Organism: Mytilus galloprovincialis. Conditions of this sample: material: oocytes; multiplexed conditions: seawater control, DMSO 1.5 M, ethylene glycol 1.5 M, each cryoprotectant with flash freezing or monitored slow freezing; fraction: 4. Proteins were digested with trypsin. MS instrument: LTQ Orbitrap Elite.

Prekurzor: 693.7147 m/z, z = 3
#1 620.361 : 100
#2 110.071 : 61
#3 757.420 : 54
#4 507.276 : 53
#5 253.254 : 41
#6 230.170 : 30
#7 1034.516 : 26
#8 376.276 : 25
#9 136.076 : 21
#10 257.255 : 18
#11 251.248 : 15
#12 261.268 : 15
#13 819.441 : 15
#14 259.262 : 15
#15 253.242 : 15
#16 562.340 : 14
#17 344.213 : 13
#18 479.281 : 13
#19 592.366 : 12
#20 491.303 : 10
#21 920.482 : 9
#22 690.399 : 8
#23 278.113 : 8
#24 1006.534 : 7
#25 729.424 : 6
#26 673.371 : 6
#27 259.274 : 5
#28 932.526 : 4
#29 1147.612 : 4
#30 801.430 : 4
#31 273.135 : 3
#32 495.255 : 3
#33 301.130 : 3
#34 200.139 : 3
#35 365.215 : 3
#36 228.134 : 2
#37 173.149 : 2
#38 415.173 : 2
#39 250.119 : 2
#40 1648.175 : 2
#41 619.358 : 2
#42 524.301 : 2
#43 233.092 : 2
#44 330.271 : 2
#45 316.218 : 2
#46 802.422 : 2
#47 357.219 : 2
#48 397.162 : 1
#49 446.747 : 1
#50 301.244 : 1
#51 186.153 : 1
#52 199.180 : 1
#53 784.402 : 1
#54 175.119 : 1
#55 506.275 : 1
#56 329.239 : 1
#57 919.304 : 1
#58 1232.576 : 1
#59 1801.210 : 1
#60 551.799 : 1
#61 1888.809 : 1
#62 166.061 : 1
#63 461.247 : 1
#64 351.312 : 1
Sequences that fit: {"(tmt)-NYLHYNLIEQADK(tmt)": "99%"}
Modified residues: a TMT 6/10/11-plex tag on the N-terminus and a TMT 6/10/11-plex tag on K13
Formula: C89[13C]8H149N21[15N]2O27
Precursor error: +1.0 ppm
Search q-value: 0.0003
Protein match: 26S proteasome regulatory subunit RPN3 (MGAL_10B088474, A0A8B6GHX0)
Location: 263-275
Organism: Mytilus galloprovincialis
Peak assignments: b3+ 620.361, Imm-H 110.071, b4+ 757.420, b2+ 507.276, whole tag 230.170, y1+ 376.276, Imm-Y 136.076, y5+ 819.441, y3+ 562.340, b1+ 344.213, a2+ 479.281, a3+ 592.366, y2+ 491.303, b5+ 920.482, y4+ 690.399, YN internal 278.113, a4+ 729.424, y4-NH3+ 673.371, y6+ 932.526, b7+ 1147.612, y5-H2O+ 801.430, HY-CO internal 273.135, HY internal 301.130, NL-CO internal 200.139, NL internal 228.134, HYN internal 415.173, YN-CO internal 250.119, a1+ 316.218, y5-NH3+ 802.422